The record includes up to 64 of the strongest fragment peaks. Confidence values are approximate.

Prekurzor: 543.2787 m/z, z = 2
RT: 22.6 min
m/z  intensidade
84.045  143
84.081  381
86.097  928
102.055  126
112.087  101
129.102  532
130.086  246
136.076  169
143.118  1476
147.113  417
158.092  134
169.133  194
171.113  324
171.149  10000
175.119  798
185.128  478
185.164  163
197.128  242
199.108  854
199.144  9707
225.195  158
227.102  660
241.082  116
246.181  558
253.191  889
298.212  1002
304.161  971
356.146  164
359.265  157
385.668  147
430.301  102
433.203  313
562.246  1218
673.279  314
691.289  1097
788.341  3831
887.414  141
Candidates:
1) VVVPEEEER - 99%
Modified residues: none | Error: +2.6 ppm | Cleavages seen: 7 of 8 | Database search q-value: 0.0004 | Protein: Transcription termination/antitermination protein NusG (nusG, A0A0B6ASN2) | Residues: 38-46 | Taxon: Priestia megaterium | Neutral mass: 1084.543 Da | Order not fixed by the main ion series: none
Explained peaks: 84.045 (imm. E-H2O), 102.055 (imm. E), 112.087 (imm. R-NH3), 158.092 (y1-NH3+), 169.133 (internal VP-CO), 171.149 (a2+), 175.119 (y1+), 197.128 (internal VP), 199.108 (internal PE-CO), 199.144 (b2+), 227.102 (internal PE), 298.212 (b3+), 304.161 (y2+), 356.146 (internal PEE), 385.668 (y6-H2O++), 433.203 (y3+), 562.246 (y4+), 673.279 (y5-H2O+), 691.289 (y5+), 788.341 (y6+), 887.414 (y7+)

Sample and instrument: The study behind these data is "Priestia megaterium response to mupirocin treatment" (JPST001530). The sample originates from Priestia megaterium NBRC 15308 = ATCC 14581. Sample details: strain: NBRC 15308 (ATCC 14581). Protein digestion was performed with trypsin. Spectra were acquired on Q Exactive.